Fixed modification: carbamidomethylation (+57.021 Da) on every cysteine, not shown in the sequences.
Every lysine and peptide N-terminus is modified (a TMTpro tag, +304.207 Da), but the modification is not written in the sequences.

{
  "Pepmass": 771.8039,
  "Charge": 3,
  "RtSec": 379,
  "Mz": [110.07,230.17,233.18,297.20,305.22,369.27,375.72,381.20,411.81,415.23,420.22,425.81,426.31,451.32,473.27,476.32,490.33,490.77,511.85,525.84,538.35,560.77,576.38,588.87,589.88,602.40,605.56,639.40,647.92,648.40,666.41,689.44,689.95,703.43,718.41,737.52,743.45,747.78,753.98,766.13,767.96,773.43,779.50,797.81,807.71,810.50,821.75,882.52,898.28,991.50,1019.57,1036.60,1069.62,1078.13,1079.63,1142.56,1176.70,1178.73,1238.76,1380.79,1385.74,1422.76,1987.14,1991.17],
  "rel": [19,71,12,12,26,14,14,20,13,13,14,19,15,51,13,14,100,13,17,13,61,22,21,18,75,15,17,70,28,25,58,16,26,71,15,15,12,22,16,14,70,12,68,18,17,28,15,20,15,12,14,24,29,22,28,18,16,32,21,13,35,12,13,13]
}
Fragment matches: 305.22: cleaved tag, 369.27: b1(2+), 451.32: y1, 490.33: b3(2+), 525.84: b4(2+), 538.35: y2, 589.88: b5(2+), 639.40: b6(2+), 648.40: y3-H2O, 666.41: y3, 703.43: b7(2+), 737.52: b1, 766.13: p-NH3(3+), 767.96: b8(2+), 779.50: y4, 1019.57: y6-NH3, 1036.60: y6, 1178.73: b5
Match: KLEAQVQELQSK (0.99)
Chemical formula: C84[13C]21H180N20[15N]6O30
Error: +0.6 ppm
Matched intensity: 48%
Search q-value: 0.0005
From protein: Myosin-11 (MYH11, P35749)
Position in protein: 1256-1267
Measured neutral mass: 2312.390 Da

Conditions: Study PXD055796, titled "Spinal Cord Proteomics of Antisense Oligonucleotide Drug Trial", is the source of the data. The sample was obtained from Homo sapiens. Protein cleavage by trypsin. Instrument = Orbitrap Astral; fragmentation = HCD.